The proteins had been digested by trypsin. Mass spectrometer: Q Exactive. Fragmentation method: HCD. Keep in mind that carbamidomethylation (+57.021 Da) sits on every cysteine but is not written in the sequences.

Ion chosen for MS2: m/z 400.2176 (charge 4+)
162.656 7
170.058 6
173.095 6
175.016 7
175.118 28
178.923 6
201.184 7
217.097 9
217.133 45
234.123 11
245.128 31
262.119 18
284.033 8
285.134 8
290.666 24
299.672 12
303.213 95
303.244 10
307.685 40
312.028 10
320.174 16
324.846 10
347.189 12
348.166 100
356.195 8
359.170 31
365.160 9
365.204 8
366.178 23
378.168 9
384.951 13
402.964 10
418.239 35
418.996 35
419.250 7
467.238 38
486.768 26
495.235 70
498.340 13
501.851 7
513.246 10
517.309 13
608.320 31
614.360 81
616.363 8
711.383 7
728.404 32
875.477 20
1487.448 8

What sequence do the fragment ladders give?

From precursor m/z 400.2176 and charge 4+, the neutral mass comes to 1596.841 Da.

Reading from the C-terminal end, the y series starts at water plus a proton (19.018):
y1 175.118: +156.100 = R
y2 303.213: +128.095 = K
y3 418.239: +115.026 = D
y4 517.309: +99.070 = V
y5 614.360: +97.051 = P
y6 728.404: +114.044 = N
y7 875.477: +147.073 = F
What is left from the last y ion to MH+: 722.37 = an open gap

b ions in order from the N-terminus, measured from a proton (1.007):
b? 366.178: +365.171 = an open gap
b? 513.246: +147.068 = F

From b 513.246, y 875.477 and the neutral mass: 210.13 = a gap that may be L/I + P (this step gives no order)

These singly charged ions give only part of the sequence: (365.171 Da)F(210.13 Da)FNPVDKR.

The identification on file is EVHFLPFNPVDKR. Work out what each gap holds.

EVH weighs 365.170, for the gap of 365.171.
LP weighs 210.137, for the gap of 210.13.
Whole peptide: calculated 1596.841 Da, measured 1596.841.

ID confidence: 0.99
Assignments: [(175.118, "y1"), (217.133, "PF-CO internal"), (234.123, "FN-CO internal"), (245.128, "PF internal"), (262.119, "FN internal"), (285.134, "HF internal"), (303.213, "y2"), (307.685, "y5^2"), (324.846, "y8^3"), (348.166, "b3-H2O"), (356.195, "y6-NH3^2"), (359.170, "PFN internal"), (366.178, "b3"), (418.239, "y3"), (486.768, "y8^2"), (495.235, "b4-H2O"), (513.246, "b4"), (517.309, "y4"), (608.320, "b5-H2O"), (614.360, "y5"), (711.383, "y6-NH3"), (728.404, "y6"), (875.477, "y7")]